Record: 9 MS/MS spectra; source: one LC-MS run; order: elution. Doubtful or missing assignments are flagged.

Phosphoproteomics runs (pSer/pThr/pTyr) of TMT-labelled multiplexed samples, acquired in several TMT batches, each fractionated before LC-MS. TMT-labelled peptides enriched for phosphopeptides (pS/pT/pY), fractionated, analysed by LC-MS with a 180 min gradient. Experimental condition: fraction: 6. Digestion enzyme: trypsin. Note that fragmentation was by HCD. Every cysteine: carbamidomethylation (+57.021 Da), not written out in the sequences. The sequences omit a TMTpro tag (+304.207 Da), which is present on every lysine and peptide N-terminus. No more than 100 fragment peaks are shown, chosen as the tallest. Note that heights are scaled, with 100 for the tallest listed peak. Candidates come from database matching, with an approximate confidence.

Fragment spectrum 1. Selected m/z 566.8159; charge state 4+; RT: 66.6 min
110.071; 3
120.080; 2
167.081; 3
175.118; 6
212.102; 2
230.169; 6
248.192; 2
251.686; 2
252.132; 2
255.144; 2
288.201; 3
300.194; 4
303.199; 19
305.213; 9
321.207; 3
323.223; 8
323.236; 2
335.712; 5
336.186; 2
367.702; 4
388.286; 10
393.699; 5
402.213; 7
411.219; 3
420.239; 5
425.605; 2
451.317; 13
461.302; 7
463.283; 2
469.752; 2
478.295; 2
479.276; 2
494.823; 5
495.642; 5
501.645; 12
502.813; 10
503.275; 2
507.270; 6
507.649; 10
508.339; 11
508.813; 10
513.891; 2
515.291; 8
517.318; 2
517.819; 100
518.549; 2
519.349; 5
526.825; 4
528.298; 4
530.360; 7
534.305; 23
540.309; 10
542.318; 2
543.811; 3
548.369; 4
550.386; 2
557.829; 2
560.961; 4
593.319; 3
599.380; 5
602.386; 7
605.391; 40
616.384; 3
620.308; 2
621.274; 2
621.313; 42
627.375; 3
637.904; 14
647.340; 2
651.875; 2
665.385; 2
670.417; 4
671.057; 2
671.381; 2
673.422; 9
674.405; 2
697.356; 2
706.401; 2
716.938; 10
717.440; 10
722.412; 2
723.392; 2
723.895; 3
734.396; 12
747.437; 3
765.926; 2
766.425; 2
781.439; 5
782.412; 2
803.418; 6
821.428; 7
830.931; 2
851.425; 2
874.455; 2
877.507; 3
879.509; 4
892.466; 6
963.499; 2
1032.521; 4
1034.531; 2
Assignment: DSNLSAAS[+79.9663]PKPGK 0.99
Formula: C77[13C]21H166N19[15N]6O32P
Share of listed intensity explained: 41%
Assigned peaks: y3(2+) at 303.199, intact tag at 305.213, b1 at 420.239, y1 at 451.317, a2 at 479.276, b2 at 507.270, y2 at 508.339, y4(2+) at 519.349, precursor-H3PO4(4+) at 542.318, a3 at 593.319, y6-H3PO4(2+) at 602.386, y3 at 605.391, b3 at 621.313, y7-H3PO4(2+) at 637.904, y8-H3PO4(2+) at 673.422, int. S[+79.9663]PK at 697.356, a4 at 706.401, y9-H3PO4(2+) at 716.938, y9-H3PO4(2+) isotope at 717.440, y8(2+) at 722.412, b4 at 734.396, y9(2+) at 765.926, y9(2+) isotope at 766.425, b10-H3PO4(2+) at 781.439, b5-H2O at 803.418, b5 at 821.428, b6-H2O at 874.455, b6 at 892.466, b7 at 963.499, b8-H3PO4 at 1032.521

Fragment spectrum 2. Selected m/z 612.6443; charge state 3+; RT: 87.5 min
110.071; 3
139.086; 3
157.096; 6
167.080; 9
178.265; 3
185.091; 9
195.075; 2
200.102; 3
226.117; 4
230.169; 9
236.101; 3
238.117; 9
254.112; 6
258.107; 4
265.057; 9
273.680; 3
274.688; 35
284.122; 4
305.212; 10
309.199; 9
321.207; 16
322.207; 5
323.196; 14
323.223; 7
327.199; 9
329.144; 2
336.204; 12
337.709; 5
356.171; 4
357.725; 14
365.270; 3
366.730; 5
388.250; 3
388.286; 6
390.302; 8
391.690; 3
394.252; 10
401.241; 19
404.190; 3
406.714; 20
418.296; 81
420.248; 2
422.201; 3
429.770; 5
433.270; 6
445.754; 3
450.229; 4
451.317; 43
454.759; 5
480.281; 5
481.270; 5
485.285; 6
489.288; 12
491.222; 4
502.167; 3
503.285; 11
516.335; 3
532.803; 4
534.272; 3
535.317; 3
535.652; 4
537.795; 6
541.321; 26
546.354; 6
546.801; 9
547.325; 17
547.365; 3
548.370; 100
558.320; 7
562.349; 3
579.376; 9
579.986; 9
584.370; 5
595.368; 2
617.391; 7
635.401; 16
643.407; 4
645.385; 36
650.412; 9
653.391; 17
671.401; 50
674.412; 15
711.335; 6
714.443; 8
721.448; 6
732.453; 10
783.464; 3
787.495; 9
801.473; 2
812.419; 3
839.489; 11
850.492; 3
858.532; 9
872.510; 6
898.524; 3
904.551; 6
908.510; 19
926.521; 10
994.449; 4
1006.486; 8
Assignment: LPSS[+79.9663]PASPS[+79.9663]PK 0.70; else LPS[+79.9663]SPASPS[+79.9663]PK 0.20
The site of the modification is ambiguous.
Assigned peaks for the leading candidate: int. PS-CO at 157.096, int. PS-H2O at 167.080, int. PS at 185.091, int. S[+79.9663]P at 265.057, y2(2+) at 274.688, intact tag at 305.212, y3-H3PO4(2+) at 309.199, y4-H3PO4(2+) at 357.725, a1 at 390.302, y5-H3PO4(2+) at 401.241, y4(2+) at 406.714, b1 at 418.296, y5(2+) at 450.229, y1 at 451.317, y7-H3PO4(2+) at 485.285, y7(2+) at 534.272, y2 at 548.370, precursor-H3PO4(3+) at 579.986, b3-H2O at 584.370, y3-H3PO4 at 617.391, b4-H3PO4 at 671.401, y4-H3PO4 at 714.443, y5-H3PO4 at 801.473, y4 at 812.419, b6-H3PO4 at 839.489, y6-H3PO4 at 872.510, b7-H3PO4 at 926.521, b7-H2O at 1006.486

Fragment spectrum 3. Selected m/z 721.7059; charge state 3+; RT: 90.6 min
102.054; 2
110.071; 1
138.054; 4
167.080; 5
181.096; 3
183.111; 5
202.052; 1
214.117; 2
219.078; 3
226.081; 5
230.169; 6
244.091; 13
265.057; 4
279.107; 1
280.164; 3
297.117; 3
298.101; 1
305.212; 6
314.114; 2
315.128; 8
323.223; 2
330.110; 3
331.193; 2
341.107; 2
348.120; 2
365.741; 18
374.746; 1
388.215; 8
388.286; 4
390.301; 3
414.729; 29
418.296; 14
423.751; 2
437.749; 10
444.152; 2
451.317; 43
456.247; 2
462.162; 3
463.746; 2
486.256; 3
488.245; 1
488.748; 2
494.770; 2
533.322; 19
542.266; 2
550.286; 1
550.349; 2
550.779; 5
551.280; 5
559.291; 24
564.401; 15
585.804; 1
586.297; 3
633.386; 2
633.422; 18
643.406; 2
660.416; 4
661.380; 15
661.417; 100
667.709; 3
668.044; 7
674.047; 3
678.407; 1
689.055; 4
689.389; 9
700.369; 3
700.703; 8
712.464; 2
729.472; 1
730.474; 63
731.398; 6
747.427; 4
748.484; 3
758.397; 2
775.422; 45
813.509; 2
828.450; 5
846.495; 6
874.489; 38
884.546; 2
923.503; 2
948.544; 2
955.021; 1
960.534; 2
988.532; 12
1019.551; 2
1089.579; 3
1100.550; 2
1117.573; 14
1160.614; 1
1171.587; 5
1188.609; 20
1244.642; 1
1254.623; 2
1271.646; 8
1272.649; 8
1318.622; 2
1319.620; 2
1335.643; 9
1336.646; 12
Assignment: LDQNVNEAM[+15.9949]PS[+79.9663]LK 0.99
Formula: C77[13C]14H154N19[15N]4O32PS
Share of listed intensity explained: 64%
Assigned peaks: imm(E) at 102.054, int. NV at 214.117, int. AM[+15.9949] at 219.078, int. DQ at 244.091, int. PS[+79.9663] at 265.057, int. NEA-H2O at 297.117, intact tag at 305.212, int. NEA at 315.128, int. EAM[+15.9949]-H2O at 330.110, int. EAM[+15.9949] at 348.120, y4-H3PO4(2+) at 365.741, a1 at 390.301, y4(2+) at 414.729, b1 at 418.296, y1 at 451.317, y5-CH4SO(2+) at 456.247, int. NEAM[+15.9949] at 462.162, y5(2+) at 488.245, y5(2+) isotope at 488.748, b2 at 533.322, y2 at 564.401, a3 at 633.386, y3-H3PO4 at 633.422, b3 at 661.380, precursor-CH4SO(3+) at 700.369, y4-H3PO4 at 730.474, y3 at 731.398, a4 at 747.427, b4-NH3 at 758.397, b4 at 775.422, y4 at 828.450, a5 at 846.495, b5 at 874.489, y6-H3PO4 at 948.544, a6 at 960.534, b6 at 988.532, a7 at 1089.579, b7-NH3 at 1100.550, b7 at 1117.573, a8 at 1160.614, b8-NH3 at 1171.587, b8 at 1188.609, b9-CH4SO at 1271.646, b9-CH4SO isotope at 1272.649, b9-NH3 at 1318.622, b9-NH3 isotope at 1319.620, b9 at 1335.643, b9 isotope at 1336.646

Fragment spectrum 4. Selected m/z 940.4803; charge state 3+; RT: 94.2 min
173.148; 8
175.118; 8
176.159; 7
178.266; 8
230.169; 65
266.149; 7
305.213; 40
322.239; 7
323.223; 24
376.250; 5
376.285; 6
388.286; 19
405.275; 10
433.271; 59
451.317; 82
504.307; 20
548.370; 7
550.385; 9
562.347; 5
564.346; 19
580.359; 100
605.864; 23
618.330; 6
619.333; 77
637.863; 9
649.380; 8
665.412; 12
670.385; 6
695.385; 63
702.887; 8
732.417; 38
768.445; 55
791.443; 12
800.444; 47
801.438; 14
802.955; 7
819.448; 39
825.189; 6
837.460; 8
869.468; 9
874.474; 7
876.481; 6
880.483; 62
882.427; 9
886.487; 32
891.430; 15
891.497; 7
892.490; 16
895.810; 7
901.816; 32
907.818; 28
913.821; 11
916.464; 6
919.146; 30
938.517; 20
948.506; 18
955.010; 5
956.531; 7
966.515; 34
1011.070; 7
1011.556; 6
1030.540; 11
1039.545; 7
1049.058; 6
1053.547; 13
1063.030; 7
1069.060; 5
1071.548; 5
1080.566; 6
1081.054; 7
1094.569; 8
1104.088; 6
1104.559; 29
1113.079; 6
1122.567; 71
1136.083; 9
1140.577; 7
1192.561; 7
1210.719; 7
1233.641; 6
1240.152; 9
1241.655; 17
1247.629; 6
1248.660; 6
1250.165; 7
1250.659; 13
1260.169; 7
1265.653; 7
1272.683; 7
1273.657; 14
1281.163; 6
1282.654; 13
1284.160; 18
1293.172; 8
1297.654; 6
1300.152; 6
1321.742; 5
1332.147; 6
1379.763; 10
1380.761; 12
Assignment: QADLSFSS[+79.9663]PVEM[+15.9949]KN[+0.9840]EK 0.90
Formula: C101[13C]21H199N22[15N]6O42PS
Share of listed intensity explained: 55%
Assigned peaks: intact tag at 305.213, a1 at 405.275, b1 at 433.271, y1 at 451.317, b2 at 504.307, y2-H2O at 562.347, y4(2+) at 564.346, y2 at 580.359, y5-CH4SO(2+) at 605.864, b3 at 619.333, y5(2+) at 637.863, y3 at 695.385, b4 at 732.417, y8-CH4SO(2+) at 768.445, y8-H2O(2+) at 791.443, y8(2+) at 800.444, b5-H2O at 801.438, b5 at 819.448, precursor-H3PO4(3+) at 907.818, precursor-CH4SO(3+) at 919.146, a6 at 938.517, b6-H2O at 948.506, b6 at 966.515, b7 at 1053.547, b13(2+) at 1063.030, b14-H3PO4(2+) at 1071.548, b8-H3PO4 at 1122.567, y5-CH4SO at 1210.719

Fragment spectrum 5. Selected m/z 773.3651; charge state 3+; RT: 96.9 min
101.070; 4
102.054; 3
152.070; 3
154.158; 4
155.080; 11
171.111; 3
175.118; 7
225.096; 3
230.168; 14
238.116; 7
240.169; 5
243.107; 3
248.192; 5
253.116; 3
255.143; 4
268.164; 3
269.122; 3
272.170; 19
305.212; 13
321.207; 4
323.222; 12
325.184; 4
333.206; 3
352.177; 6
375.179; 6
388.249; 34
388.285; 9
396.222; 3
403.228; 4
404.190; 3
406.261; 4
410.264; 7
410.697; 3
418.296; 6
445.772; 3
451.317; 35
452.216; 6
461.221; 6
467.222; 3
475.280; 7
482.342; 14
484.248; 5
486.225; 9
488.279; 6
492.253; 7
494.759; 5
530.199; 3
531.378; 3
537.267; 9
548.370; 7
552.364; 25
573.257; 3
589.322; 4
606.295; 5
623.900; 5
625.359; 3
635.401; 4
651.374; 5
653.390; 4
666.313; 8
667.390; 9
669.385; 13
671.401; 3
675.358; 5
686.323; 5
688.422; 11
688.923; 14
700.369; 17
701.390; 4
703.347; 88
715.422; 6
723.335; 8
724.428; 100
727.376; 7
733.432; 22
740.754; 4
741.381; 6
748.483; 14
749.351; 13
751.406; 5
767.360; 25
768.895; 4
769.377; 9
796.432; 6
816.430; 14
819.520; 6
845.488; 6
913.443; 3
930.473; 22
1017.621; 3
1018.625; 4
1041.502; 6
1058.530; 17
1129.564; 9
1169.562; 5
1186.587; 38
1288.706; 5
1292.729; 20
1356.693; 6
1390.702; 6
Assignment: T[+79.9663]PTT[+79.9663]PGLGAQNLPNGYPR 0.70; else T[+79.9663]PT[+79.9663]TPGLGAQNLPNGYPR 0.25
The site of the modification is ambiguous.
Assigned peaks for the leading candidate: imm(Q) at 101.070, y1 at 175.118, y4-NH3(2+) at 238.116, y2-NH3 at 255.143, int. PGL at 268.164, int. PNG at 269.122, y2 at 272.170, intact tag at 305.212, int. NLP at 325.184, y6(2+) at 352.177, int. PGLGA at 396.222, b1 at 486.225, y4 at 492.253, y5 at 606.295, b3-H2O at 666.313, y6-NH3 at 686.323, y6 at 703.347, y14(2+) at 727.376, precursor-H2O(3+) at 767.360, y15-H3PO4(2+) at 768.895, y7 at 816.430, y8-NH3 at 913.443, y8 at 930.473, y9-NH3 at 1041.502, y9 at 1058.530, y10 at 1129.564, y11-NH3 at 1169.562, y11 at 1186.587, y13 at 1356.693

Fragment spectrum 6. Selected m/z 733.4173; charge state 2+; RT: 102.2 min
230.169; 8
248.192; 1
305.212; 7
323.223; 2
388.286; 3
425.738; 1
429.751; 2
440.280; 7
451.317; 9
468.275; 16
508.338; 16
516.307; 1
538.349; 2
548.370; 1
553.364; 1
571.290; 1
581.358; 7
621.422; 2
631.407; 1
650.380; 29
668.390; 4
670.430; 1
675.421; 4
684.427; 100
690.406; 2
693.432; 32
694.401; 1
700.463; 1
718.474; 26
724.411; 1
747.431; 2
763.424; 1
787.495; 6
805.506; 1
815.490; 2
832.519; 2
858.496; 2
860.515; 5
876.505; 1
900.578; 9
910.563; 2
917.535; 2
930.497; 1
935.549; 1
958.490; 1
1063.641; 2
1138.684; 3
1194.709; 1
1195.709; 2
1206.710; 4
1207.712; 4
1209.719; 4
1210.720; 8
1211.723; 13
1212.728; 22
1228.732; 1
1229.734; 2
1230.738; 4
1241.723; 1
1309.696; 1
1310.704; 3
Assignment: YLS[+79.9663]PIGK 0.85; else YLS[+79.9663]PLGK 0.10
The I/L forms fit the peaks equally well.
Formula: C53[13C]14H111N10[15N]4O19P
Share of listed intensity explained: 61%
Assigned peaks for the leading candidate: intact tag at 305.212, a1 at 440.280, y1 at 451.317, b1 at 468.275, y2 at 508.338, a2 at 553.364, b2 at 581.358, y3 at 621.422, b3-H3PO4 at 650.380, precursor-H3PO4(2+) at 684.427, y4-H2O at 700.463, y4 at 718.474, precursor-H2O(2+) at 724.411, b4-H3PO4 at 747.431, y5-H3PO4 at 787.495, b5-H3PO4 at 860.515, y6-H3PO4 at 900.578, b6-H3PO4 at 917.535, a5 at 930.497, b5 at 958.490

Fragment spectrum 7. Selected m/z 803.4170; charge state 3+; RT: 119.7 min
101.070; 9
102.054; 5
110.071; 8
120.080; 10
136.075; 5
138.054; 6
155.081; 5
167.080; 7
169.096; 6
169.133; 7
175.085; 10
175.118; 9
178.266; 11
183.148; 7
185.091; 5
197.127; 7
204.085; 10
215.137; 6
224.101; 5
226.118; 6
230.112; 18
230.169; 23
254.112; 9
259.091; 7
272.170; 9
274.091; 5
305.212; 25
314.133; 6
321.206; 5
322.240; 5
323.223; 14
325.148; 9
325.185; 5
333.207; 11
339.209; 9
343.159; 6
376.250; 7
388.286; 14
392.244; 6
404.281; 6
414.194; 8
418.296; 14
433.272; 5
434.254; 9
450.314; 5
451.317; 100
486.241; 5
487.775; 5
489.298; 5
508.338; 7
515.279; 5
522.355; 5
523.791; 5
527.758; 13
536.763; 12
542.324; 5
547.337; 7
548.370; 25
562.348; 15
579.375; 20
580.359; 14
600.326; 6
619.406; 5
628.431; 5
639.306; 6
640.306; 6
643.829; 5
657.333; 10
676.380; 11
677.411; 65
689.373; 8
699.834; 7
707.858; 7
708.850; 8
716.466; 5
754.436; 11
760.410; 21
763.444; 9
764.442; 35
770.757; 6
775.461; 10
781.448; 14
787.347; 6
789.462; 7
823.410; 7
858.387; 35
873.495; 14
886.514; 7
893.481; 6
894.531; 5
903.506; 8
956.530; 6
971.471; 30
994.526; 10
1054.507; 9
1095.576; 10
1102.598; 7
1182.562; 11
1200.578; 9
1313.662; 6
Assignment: LSS[+79.9663]DAITQITTESPEK 0.55; else LS[+79.9663]SDAITQITTESPEK 0.45
The site of the modification is ambiguous.
Assigned peaks for the leading candidate: imm(Q) at 101.070, imm(E) at 102.054, int. SP-H2O at 167.080, int. SP at 185.091, int. IT-H2O at 197.127, int. IT at 215.137, int. TQ at 230.112, intact tag at 305.212, int. ESP at 314.133, y3(2+) at 339.209, b1 at 418.296, y1 at 451.317, y2-H2O at 562.348, y2 at 580.359, y3 at 677.411, b4-H3PO4 at 689.373, b5-H3PO4 at 760.410, y4 at 764.442, precursor-H3PO4(3+) at 770.757, b4 at 787.347, b5 at 858.387, b6-H3PO4 at 873.495, y5 at 893.481, b6 at 971.471, y6 at 994.526, b7-H2O at 1054.507, y7 at 1095.576, b8-H3PO4 at 1102.598, b8-H2O at 1182.562, b8 at 1200.578, b9 at 1313.662

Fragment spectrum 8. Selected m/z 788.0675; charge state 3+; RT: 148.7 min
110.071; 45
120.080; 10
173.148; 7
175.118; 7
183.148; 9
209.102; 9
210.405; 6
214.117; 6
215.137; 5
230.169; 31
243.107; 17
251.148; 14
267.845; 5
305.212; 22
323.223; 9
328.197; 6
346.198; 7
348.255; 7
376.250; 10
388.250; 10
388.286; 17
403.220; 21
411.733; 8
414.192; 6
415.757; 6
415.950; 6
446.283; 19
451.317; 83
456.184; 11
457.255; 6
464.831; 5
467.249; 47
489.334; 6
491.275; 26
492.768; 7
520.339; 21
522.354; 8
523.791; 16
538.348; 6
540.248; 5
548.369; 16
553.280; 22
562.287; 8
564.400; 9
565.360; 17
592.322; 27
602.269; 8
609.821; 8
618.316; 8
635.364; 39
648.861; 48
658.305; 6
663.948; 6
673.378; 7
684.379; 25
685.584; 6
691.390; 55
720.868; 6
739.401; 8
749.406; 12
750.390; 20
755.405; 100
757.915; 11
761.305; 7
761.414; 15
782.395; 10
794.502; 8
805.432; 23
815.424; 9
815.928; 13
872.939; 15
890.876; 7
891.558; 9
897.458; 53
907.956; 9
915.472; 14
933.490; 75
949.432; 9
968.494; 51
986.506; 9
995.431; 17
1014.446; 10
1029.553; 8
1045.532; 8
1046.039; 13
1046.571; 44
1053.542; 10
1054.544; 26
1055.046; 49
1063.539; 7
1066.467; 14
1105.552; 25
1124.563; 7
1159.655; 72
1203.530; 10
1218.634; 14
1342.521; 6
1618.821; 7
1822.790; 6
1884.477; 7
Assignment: ADTVNQILHAFDDS[+79.9663]K 0.99
Formula: C88[13C]14H163N22[15N]4O35P
Share of listed intensity explained: 65%
Assigned peaks: imm(H) at 110.071, imm(F) at 120.080, int. HA at 209.102, int. VN at 214.117, int. NQ at 243.107, int. LH at 251.148, intact tag at 305.212, a1 at 348.255, b1 at 376.250, y1 at 451.317, b2 at 491.275, y2-H3PO4 at 520.339, y7-H3PO4(2+) at 553.280, b3 at 592.322, y7(2+) at 602.269, y8-H3PO4(2+) at 609.821, y2 at 618.316, y3-H3PO4 at 635.364, b9(2+) at 648.861, b4-H2O at 673.378, b10(2+) at 684.379, b4 at 691.390, b11-NH3(2+) at 749.406, y4-H3PO4 at 750.390, precursor-H3PO4(3+) at 755.405, b11(2+) at 757.915, precursor-NH3(3+) at 782.395, b5 at 805.432, b12(2+) at 815.424, b12(2+) isotope at 815.928, b13(2+) at 872.939, y5-H3PO4 at 897.458, b6-H2O at 915.472, b6 at 933.490, y6-H3PO4 at 968.494, y5 at 995.431, b7-NH3 at 1029.553, b7 at 1046.571, y6 at 1066.467, y7-H3PO4 at 1105.552, b8 at 1159.655, y7 at 1203.530, y8-H3PO4 at 1218.634

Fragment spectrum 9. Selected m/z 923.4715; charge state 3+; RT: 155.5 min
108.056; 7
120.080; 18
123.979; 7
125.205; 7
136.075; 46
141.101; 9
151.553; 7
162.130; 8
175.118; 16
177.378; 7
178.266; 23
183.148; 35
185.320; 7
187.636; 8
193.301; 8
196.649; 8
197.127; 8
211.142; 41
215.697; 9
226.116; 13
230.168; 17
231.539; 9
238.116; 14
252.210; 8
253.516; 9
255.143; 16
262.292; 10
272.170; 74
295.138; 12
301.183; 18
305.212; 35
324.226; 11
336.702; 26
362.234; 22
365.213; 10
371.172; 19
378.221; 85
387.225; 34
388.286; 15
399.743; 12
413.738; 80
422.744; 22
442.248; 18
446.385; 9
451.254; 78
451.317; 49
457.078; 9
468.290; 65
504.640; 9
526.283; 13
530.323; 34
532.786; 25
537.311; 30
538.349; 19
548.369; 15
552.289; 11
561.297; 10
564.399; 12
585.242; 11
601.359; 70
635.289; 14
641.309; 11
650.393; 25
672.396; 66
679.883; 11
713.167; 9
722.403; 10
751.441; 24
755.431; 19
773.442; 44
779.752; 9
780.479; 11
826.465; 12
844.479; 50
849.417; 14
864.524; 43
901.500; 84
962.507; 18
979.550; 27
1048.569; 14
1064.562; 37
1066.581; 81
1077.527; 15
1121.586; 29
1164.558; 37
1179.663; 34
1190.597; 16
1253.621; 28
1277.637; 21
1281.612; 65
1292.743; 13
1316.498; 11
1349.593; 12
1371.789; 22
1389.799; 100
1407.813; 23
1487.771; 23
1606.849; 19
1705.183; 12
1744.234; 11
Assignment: GPAAATAGYGCPLLSDLTLS[+79.9663]PVPR 0.99
Formula: C113[13C]7H196N29[15N]2O39PS
Share of listed intensity explained: 60%
Assigned peaks: imm(Y) at 136.075, y1 at 175.118, int. PL-CO at 183.148, int. PV at 197.127, int. PL at 211.142, y2-NH3 at 255.143, y2 at 272.170, intact tag at 305.212, int. PLL at 324.226, b1 at 362.234, int. CPL at 371.172, y4 at 468.290, int. PLLSD at 526.283, b3 at 530.323, y5-H3PO4 at 537.311, b4 at 601.359, y5 at 635.289, y6-H3PO4 at 650.393, b5 at 672.396, y7-H3PO4 at 751.441, b6-H2O at 755.431, b6 at 773.442, b7-H2O at 826.465, b7 at 844.479, y7 at 849.417, y8-H3PO4 at 864.524, b8 at 901.500, y8 at 962.507, y9-H3PO4 at 979.550, b9 at 1064.562, y10-H3PO4 at 1066.581, y9 at 1077.527, b10 at 1121.586, y10 at 1164.558, y11-H3PO4 at 1179.663, a11 at 1253.621, y11 at 1277.637, b11 at 1281.612, y12-H3PO4 at 1292.743, y13-H3PO4 at 1389.799, y13 at 1487.771, y15-H3PO4 at 1606.849